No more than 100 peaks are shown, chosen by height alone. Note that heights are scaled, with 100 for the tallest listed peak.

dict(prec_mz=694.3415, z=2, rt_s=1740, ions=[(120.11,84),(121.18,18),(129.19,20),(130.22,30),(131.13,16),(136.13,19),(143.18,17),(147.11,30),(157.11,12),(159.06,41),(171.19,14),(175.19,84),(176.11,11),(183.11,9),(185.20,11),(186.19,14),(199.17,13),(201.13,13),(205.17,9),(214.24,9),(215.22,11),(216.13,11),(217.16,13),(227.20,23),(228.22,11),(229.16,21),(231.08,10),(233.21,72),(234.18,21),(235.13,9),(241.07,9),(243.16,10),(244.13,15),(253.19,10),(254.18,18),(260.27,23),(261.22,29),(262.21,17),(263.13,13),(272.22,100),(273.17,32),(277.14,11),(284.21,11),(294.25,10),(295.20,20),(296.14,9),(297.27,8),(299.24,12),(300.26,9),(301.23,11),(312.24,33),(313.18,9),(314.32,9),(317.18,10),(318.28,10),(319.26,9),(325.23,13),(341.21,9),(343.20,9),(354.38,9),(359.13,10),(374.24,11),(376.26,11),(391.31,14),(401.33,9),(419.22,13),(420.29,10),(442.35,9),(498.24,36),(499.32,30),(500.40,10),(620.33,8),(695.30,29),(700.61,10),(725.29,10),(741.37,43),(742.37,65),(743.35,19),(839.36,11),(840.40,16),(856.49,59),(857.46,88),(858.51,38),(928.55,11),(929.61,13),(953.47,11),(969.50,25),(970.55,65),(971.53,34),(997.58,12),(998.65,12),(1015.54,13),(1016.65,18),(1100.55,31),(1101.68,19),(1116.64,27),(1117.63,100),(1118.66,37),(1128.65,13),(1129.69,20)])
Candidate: TGIFIDNEWHR
Estimated confidence: high, 99%
Lower-ranked matches: nothing close
Modifications: none
Cleavages seen: 7 of 10
Protein match: Aldehyde dehydrogenase, mitochondrial (550687, A0A7M7R7A7)
Protein positions: 31-41
Precursor neutral mass: 1386.668 Da
Peptide ends: one end was not made by the enzyme
Residues whose order the peaks leave open: T1-I3, N7-E8
Explained peaks: 175.19 [y1]; 312.24 [y2]; 498.24 [y3]; 741.37 [y5]; 856.49 [y6]; 969.50 [y7]; 1116.64 [y8]; 272.22 [b3]; 419.22 [b4]; 294.25 [y2-H2O]; 295.20 [y2-NH3]; 839.36 [y6-NH3]; 254.18 [b3-H2O]; 401.33 [b4-H2O]; 244.13 [a3]; 391.31 [a4]; 120.11 [imm(F)]

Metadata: Species of origin: Apis mellifera. Sample conditions: material: hemocytes; extract: cell-surface tryptic shaving peptides. The protease used was trypsin. Peptides were fragmented with HCD and the spectra were recorded on Orbitrap Exploris 240. Fragment m/z values are accurate only to about 0.5.